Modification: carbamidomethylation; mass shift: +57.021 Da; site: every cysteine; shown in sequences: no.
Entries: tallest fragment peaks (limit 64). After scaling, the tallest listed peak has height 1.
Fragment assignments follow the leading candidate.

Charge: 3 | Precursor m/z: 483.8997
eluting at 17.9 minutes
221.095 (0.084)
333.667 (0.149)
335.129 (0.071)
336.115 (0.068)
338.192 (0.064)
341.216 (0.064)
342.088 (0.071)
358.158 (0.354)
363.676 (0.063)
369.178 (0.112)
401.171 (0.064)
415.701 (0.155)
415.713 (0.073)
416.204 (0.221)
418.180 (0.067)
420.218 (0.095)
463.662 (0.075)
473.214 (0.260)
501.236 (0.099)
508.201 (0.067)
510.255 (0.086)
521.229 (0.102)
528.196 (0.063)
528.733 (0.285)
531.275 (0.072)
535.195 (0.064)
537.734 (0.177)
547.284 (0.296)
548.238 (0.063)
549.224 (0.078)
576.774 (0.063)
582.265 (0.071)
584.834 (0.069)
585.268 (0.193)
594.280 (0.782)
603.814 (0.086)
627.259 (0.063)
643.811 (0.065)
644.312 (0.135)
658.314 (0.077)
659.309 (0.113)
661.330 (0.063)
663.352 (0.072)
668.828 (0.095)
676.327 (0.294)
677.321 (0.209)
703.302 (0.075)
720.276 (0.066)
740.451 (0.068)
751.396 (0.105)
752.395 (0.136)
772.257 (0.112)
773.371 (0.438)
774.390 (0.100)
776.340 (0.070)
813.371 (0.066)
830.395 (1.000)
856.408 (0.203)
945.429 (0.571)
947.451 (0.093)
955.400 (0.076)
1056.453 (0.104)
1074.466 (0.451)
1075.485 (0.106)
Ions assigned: 358.16 internal LED, 415.70 y7++, 473.21 y8++, 528.73 y9-H2O++, 537.73 y9++, 547.28 y4, 585.27 y10-H2O++, 594.28 y10++, 643.81 y11++, 658.31 y5-H2O, 659.31 b6-H2O, 676.33 y5, 677.32 b6, 773.37 y6, 813.37 y7-NH3, 830.40 y7, 945.43 y8, 1056.45 y9-H2O, 1074.47 y9
Sequence: YVLEDGPEEDRK - near certain
PTMs: none; Formula: C62H96N16O24; Theoretical neutral mass: 1448.6783 Da; Mass error: -0.7 ppm; Cleavages seen: 8 of 11; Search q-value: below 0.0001; Protein: Tubulin-specific chaperone E (TBCE, Q15813); Protein's organism: Homo sapiens

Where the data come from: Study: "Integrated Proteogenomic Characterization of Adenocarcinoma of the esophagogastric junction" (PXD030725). Origin (species): Homo sapiens. Conditions of this sample: material: esophagogastric junction tissue. The sample was digested using trypsin. The spectra were recorded on autoflex.